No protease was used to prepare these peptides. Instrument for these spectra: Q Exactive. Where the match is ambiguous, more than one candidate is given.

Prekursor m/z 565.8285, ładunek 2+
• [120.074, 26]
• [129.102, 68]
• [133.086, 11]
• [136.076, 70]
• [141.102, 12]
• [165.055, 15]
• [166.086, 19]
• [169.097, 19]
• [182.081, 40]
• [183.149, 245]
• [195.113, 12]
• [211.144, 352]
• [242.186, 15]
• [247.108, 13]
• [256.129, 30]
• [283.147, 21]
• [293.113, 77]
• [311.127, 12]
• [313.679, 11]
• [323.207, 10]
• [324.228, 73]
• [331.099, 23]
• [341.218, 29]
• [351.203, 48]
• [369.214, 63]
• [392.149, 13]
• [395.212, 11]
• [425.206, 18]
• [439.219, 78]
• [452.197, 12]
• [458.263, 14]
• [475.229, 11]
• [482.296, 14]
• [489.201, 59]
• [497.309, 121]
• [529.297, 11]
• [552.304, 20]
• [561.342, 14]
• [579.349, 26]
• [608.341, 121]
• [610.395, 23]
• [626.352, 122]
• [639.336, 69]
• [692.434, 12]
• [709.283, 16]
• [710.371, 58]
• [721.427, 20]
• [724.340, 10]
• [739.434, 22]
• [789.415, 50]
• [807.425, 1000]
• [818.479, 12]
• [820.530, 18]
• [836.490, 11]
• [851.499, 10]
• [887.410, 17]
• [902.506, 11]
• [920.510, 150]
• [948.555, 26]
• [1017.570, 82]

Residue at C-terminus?
It is tyrosine (Y).

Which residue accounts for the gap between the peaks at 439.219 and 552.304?
The spacing comes out at 113.085. That corresponds to leucine or isoleucine (L/I), residue mass 113.084.

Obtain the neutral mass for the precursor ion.
M = (m/z − 1.00728) × 2 = 1129.642 Da.

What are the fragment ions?
182.081 y1, 311.127 y2, 439.219 y3, 552.304 y4, 639.336 y5, 710.371 y6, 807.425 y7, 920.510 y8, 1017.570 y9, 211.144 b2, 324.228 b3, 579.349 b6, 692.434 b7, 820.530 b8, 293.113 y2-H2O, 789.415 y7-H2O, 395.212 y7-H2O²⁺, 902.506 y8-H2O, 561.342 b6-H2O, 183.149 a2, 141.102 int(PA-CO), 169.097 int(PA), 242.186 int(LK), 256.129 int(PAS), 369.214 int(LPAS), 458.263 int(SLKE), 497.309 int(PASLK), 626.352 int(PASLKE), 136.076 Y immonium

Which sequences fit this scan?
LPLPASLKEY - 99%

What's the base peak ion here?
m/z 807.425 = y7; the last 7 residues (PASLKEY), charge 1+.

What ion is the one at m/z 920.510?
Assignment for m/z 920.510: y8, i.e. the last 8 residues (LPASLKEY), charge 1+.

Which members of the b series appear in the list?
b2, b3, b6, b7 and b8.

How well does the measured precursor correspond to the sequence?
The deviation from the calculated m/z of 565.8264 is +3.7 ppm.